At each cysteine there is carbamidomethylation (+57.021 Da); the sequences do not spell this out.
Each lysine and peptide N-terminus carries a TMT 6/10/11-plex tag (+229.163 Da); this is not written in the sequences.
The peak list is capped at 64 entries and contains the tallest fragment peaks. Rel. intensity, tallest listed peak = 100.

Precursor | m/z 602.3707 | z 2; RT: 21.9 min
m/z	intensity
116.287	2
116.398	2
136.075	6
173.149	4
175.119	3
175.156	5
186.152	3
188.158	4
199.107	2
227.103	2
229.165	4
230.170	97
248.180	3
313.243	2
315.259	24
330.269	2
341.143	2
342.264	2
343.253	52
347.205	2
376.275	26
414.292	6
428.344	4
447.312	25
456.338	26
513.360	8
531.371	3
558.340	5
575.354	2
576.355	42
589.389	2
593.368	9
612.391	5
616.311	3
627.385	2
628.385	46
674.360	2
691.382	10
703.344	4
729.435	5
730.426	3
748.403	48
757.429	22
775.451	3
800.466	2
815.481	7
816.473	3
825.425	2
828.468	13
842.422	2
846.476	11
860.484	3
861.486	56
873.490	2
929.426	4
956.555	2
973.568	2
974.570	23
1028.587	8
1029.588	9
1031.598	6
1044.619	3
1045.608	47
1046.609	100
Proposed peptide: LLGDEAK [very strong]
PTMs: only the fixed ones; Formula: C48[13C]8H96N10[15N]2O16; Calculated mass: 1202.7276 Da; Precursor error: -0.7 ppm; Bond coverage: 6 of 6; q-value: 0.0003; Order not fixed by the main ion series: none
Peak assignments: 230.170 -> whole tag; 315.259 -> a1; 343.253 -> b1; 376.275 -> y1; 428.344 -> a2; 447.312 -> y2; 456.338 -> b2; 513.360 -> b3; 558.340 -> y3-H2O; 576.355 -> y3; 593.368 -> precursor-H2O^2; 628.385 -> b4; 674.360 -> y4-NH3; 691.382 -> y4; 729.435 -> a5; 748.403 -> y5; 757.429 -> b5; 800.466 -> a6; 828.468 -> b6; 861.486 -> y6
Apparently also in the isolation window: ALPTYTPESPGDATR (3+, m/z 602.31): 175.119 -> y1; 347.205 -> y3; 414.292 -> b2; 612.391 -> b4; 775.451 -> b5; 929.426 -> y9

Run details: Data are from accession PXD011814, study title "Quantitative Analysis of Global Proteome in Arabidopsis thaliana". Species: Arabidopsis thaliana. Conditions of this sample: material: seedling. Digestion: trypsin. Fragmentation: HCD; instrument: Q Exactive.